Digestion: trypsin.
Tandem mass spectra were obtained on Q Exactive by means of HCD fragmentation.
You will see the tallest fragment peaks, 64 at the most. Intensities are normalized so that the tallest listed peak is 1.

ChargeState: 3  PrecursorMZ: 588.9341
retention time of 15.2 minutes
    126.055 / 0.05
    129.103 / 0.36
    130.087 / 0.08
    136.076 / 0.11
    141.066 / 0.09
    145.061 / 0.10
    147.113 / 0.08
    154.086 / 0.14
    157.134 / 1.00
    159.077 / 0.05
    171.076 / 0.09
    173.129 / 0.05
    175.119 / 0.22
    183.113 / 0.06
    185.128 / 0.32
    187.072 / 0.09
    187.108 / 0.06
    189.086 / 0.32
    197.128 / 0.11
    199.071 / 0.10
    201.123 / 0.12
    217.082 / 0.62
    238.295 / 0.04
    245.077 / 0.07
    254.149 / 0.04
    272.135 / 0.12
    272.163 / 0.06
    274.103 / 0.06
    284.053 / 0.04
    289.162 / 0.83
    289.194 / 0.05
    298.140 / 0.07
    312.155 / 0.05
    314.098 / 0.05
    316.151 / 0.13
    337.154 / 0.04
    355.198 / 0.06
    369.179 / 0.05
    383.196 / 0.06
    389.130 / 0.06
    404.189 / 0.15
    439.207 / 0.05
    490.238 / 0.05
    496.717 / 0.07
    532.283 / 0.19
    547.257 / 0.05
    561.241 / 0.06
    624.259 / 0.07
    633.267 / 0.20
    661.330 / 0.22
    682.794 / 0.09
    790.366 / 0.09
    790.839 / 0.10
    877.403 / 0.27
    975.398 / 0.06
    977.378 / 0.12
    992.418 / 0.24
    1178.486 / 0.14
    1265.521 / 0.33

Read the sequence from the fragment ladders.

Precursor record: m/z 588.9341 | charge 3+ | neutral mass 1763.780 Da.

The y series goes from the C-terminus, and its starting value is water plus a proton (19.018):
y1 175.119: +156.101 = R
y2 289.162: +114.043 = N
y3 404.189: +115.027 = D
y4 532.283: +128.094 = K
y5 661.330: +129.047 = E
y6 790.366: +129.036 = E
y7 877.403: +87.037 = S
y8 992.418: +115.015 = D
y(n) 1178.486: +186.068 = a gap consistent with W, or A + D, or E + G
y(n) 1265.521: +87.035 = S
Gap between the last y ion and the whole peptide (MH+): 499.27 = a stretch of undetermined residues

Start at 1.007 (a proton) and follow the b series from the N-terminus:
b2 185.128: +184.121 = a gap consistent with A + L/I
b3 272.163: +87.035 = S

Between the cleavages of b 272.163 and y 1265.521, by the precursor mass: 228.11 = a gap consistent with D + L/I, or E + V, or M + P

So far the sequence reads [184.121]S[228.11]S[186.068]DSEEKDNR, with masses in place of the unread parts.

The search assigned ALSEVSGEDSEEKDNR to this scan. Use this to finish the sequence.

184.121 = AL (calculated 184.121)
228.11 = EV (calculated 228.111)
186.068 = GE (calculated 186.064)
Its calculated mass is 1763.781 Da, and the precursor gives 1763.780.

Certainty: 0.99
Fragment assignments: int. SG at 145.061; a2 at 157.134; int. GE-28 at 159.077; int. LS-28 at 173.129; y1 at 175.119; int. LS-18 at 183.113; b2 at 185.128; int. GE at 187.072; int. VS at 187.108; int. SE-28 at 189.086; int. SE-18 at 199.071; int. LS at 201.123; int. SE at 217.082; int. ED at 245.077; b3-18 at 254.149; y2-17 at 272.135; b3 at 272.163; int. SGE at 274.103; y2 at 289.162; int. SEV-18 at 298.140; int. SEV at 316.151; b4-18 at 383.196; int. SGED at 389.130; y3 at 404.189; y7(2+) at 439.207; y8(2+) at 496.717; y4 at 532.283; y9(2+) at 561.241; y11-18(2+) at 624.259; y11(2+) at 633.267; y5 at 661.330; y12(2+) at 682.794; y6 at 790.366; y14(2+) at 790.839; y7 at 877.403; y8-17 at 975.398; y8 at 992.418; y10 at 1178.486; y11 at 1265.521